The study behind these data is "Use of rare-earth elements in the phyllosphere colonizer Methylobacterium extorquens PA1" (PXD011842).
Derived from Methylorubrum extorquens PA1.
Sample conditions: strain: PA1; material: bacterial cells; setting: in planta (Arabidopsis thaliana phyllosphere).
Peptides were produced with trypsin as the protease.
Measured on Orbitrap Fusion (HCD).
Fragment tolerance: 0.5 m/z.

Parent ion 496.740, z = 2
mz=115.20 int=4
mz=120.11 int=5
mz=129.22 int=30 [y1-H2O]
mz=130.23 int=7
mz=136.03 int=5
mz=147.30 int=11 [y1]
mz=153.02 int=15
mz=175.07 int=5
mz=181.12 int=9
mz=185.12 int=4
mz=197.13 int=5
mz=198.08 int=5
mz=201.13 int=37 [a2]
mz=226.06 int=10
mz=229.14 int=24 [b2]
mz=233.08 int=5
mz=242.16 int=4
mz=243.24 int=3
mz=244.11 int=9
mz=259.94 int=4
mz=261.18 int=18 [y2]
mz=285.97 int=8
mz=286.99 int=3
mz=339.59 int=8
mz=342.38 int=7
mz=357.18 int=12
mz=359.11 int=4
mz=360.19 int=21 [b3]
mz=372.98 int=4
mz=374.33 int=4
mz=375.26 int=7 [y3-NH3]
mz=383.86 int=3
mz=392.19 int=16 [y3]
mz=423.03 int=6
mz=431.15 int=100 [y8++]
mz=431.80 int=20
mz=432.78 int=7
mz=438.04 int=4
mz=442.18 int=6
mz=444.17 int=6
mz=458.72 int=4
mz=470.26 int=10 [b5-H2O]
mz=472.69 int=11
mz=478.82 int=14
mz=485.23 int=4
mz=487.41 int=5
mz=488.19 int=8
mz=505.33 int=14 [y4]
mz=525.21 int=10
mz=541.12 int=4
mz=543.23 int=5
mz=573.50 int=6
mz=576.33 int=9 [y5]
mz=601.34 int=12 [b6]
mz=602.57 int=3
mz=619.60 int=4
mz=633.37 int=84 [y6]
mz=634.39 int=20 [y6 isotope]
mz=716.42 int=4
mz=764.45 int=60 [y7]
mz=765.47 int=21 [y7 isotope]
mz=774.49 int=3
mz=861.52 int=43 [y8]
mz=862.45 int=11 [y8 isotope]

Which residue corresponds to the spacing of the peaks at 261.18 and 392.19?
The gap equals 131.01 and corresponds to methionine (M), which has a residue mass of 131.04.

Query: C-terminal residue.
Lysine, i.e. K.

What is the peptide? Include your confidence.
1. MPMGALMNK (confidence 0.99)

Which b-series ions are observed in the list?
b2, b3 and b6.

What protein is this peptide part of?
Glutathione-dependent formaldehyde dehydrogenase (BK022_12755, A0A1S1P5N7), residues 319 to 327; it is shared, with other genes numbering 2.

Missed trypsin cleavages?
No missed sites.

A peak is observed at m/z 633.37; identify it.
Peak at m/z 633.37, assigned y6: the last 6 residues (GALMNK), charge 1+.